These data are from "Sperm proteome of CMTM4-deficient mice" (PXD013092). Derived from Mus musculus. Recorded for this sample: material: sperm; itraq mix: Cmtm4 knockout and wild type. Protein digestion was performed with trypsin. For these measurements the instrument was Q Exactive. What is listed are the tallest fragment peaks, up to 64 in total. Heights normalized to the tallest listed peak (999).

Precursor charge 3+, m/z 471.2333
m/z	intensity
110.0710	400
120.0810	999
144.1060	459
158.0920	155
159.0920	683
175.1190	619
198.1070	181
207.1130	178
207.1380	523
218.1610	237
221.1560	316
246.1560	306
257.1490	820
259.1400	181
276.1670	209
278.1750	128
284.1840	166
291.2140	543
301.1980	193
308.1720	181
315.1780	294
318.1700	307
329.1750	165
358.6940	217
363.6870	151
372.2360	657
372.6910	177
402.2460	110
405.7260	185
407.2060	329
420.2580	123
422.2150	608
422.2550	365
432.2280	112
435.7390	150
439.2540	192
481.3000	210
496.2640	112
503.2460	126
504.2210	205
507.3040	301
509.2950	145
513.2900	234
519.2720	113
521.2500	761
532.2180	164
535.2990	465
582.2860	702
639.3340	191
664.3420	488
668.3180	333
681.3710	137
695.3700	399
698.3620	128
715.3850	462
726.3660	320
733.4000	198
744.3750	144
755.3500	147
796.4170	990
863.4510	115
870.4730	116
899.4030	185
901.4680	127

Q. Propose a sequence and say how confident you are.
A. [iTRAQ4plex]-RPDGSSFNMTR (99%)

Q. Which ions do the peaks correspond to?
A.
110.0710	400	none
120.0810	999	imm(F)
144.1060	459	none
158.0920	155	y1-17
159.0920	683	none
175.1190	619	y1
198.1070	181	none
207.1130	178	none
207.1380	523	none
218.1610	237	none
221.1560	316	none
246.1560	306	none
257.1490	820	b3^2
259.1400	181	y2-17
276.1670	209	y2
278.1750	128	none
284.1840	166	none
291.2140	543	none
301.1980	193	none
308.1720	181	none
315.1780	294	none
318.1700	307	none
329.1750	165	b5^2
358.6940	217	none
363.6870	151	b6-18^2
372.2360	657	none
372.6910	177	b6^2
402.2460	110	none
405.7260	185	none
407.2060	329	y3
420.2580	123	none
422.2150	608	none
422.2550	365	none
432.2280	112	none
435.7390	150	none
439.2540	192	none
481.3000	210	none
496.2640	112	b3-17
503.2460	126	b8^2
504.2210	205	y4-17
507.3040	301	none
509.2950	145	none
513.2900	234	b3
519.2720	113	none
521.2500	761	y4
532.2180	164	none
535.2990	465	none
582.2860	702	none
639.3340	191	b5-18
664.3420	488	none
668.3180	333	y5
681.3710	137	none
695.3700	399	none
698.3620	128	none
715.3850	462	none
726.3660	320	b6-18
733.4000	198	none
744.3750	144	b6
755.3500	147	y6
796.4170	990	none
863.4510	115	none
870.4730	116	none
899.4030	185	y8
901.4680	127	none

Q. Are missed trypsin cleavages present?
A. There are none.

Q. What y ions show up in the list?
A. y1, y2, y3, y4, y5, y6 and y8.

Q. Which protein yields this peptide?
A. Fructose-bisphosphate aldolase (Aldoa, A6ZI44), residues 5 to 15.